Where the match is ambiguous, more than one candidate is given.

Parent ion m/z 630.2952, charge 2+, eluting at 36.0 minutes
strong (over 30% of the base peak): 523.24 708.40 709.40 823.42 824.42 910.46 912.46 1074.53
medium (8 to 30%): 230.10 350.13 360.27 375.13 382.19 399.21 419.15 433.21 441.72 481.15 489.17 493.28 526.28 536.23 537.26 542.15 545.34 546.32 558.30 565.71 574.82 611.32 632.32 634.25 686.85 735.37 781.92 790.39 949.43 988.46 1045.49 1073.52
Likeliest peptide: ADYSDYN[Deamidated]AVIK
Est. probability: 90%
Next best: nothing close
Modifications: deamidation on N7
Molecular formula: C56H82N12O21
Share of listed intensity explained: 32%
Protein: Uncharacterized protein (BKM63_12615, A0A1J7BRP7)
Protein positions: 149-159
Residues whose order the peaks leave open: A1-D2, N7-K11
Labelled peaks: 545.34 = y5, 708.40 = y6 +Y, 823.42 = y7 +D, 910.46 = y8 +S, 1073.52 = y9 +Y, 537.26 = y9^2, 350.13 = b3 +ADY, 419.15 = b4-H2O, 1074.53 = y9 isotope

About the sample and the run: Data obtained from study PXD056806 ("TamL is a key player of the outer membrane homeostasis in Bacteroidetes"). The analysed material came from Flavobacterium johnsoniae. Sample details: medium: CYE medium. Digestion of the proteins employed trypsin. Instrument: timsTOF Pro.